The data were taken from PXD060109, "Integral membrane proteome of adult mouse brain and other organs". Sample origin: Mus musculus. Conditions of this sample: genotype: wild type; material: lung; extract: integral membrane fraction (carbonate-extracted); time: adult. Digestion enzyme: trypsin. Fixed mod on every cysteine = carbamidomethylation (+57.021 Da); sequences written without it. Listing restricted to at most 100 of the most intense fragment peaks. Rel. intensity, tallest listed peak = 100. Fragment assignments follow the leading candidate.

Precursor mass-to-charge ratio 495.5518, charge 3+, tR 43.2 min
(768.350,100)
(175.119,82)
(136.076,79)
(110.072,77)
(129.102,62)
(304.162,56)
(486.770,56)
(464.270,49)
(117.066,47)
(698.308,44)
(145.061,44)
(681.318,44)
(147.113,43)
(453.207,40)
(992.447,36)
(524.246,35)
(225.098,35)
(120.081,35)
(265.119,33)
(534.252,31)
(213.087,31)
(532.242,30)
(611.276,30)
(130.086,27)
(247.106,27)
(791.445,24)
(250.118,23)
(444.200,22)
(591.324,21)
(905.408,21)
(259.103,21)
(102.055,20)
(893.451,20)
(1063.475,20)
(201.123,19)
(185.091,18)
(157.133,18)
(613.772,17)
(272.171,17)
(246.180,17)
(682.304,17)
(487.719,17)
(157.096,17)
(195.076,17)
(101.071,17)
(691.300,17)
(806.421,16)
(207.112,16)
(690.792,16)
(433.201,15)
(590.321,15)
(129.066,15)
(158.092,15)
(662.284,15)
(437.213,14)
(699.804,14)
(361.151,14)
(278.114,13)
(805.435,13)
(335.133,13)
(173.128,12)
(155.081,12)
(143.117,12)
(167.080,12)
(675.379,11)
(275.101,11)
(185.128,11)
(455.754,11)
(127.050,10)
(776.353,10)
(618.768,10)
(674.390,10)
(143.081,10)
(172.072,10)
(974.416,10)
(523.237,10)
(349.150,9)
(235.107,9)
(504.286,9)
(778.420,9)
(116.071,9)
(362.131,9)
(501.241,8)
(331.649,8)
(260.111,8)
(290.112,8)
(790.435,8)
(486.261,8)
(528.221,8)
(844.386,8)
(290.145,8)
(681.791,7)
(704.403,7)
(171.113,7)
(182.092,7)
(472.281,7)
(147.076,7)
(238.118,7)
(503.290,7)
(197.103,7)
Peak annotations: 175.119 y1; 304.162 y2; 433.201 y3; 534.252 y4; 681.318 y5; 768.350 y6; 905.408 y7; 453.207 y7(2+); 992.447 y8; 1063.475 y9; 532.242 y9(2+); 613.772 y10(2+); 145.061 b2; 259.103 b3; 158.092 y1-17; 444.200 y7-18(2+); 974.416 y8-18; 487.719 y8-18(2+); 523.237 y9-18(2+); 662.284 y11-17(2+); 690.792 y12-17(2+); 127.050 b2-18; 117.066 a2; 172.072 int. GN; 197.103 int. SH-28; 207.112 int. YA-28; 225.098 int. SH; 235.107 int. YA; 250.118 int. NY-28; 278.114 int. NY; 335.133 int. GNY; 349.150 int. NYA; 102.055 imm(E); 110.072 imm(H); 120.081 imm(F); 136.076 imm(Y); 691.300 y12-17(2+)+i
Peptide: SGNYASHSFTEER
How sure: high, 99%
Alternatives: n/a
Modified residues: none | Monoisotopic mass: 1483.6328 Da | Precursor error: +0.5 ppm | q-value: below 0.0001 | Source protein: Receptor-type tyrosine-protein phosphatase beta (Ptprb, B2RU80) | Protein positions: 717-729 | Taxon: Mus musculus | Stretches of unproven order: S1-G2